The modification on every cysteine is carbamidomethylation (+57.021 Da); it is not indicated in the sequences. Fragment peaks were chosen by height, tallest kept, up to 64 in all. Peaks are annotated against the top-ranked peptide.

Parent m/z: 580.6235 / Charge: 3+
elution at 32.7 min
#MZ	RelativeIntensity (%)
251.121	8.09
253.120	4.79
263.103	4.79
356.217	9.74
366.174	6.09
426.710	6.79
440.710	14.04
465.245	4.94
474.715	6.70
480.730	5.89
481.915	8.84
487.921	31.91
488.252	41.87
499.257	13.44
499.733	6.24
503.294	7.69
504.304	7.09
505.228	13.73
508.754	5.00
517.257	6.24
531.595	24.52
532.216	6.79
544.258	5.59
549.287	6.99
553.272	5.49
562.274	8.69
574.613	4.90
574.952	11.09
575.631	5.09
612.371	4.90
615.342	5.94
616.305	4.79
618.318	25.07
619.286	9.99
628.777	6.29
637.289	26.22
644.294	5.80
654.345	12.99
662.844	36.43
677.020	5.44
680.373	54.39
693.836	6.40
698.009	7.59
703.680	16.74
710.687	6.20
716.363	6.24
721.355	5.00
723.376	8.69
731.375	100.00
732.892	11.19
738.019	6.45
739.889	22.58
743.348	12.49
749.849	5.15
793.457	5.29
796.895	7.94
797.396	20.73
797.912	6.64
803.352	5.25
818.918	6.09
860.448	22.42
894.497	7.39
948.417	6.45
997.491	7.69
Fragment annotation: 251.121 a2, 366.174 int(HDI), 440.710 b7++, 465.245 int(HDIV), 487.921 y12+++, 488.252 y12+++ isotope, 499.257 y8++, 503.294 y4, 505.228 b8++, 531.595 y13+++, 574.613 precursor-H2O+++, 574.952 precursor-NH3+++, 618.318 y5, 619.286 b10++, 644.294 b5, 662.844 y11++, 731.375 y12++, 743.348 b6, 796.895 y13++, 860.448 y7, 997.491 y8
Best candidate: FMHDIVHELDLNTR
Certainty: confident
Mods: none; Mass error: +1.5 ppm; Explained intensity: 51%; Cleavages seen: 9 of 13; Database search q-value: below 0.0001

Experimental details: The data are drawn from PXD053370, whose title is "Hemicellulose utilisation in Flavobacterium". The analysed material came from Flavobacterium sp. F52. Sample conditions: strain: DSM2064 (UW101); material: whole cells; medium: minimal A medium with xyloglucan. The digesting enzyme was trypsin. The data come from Orbitrap Fusion.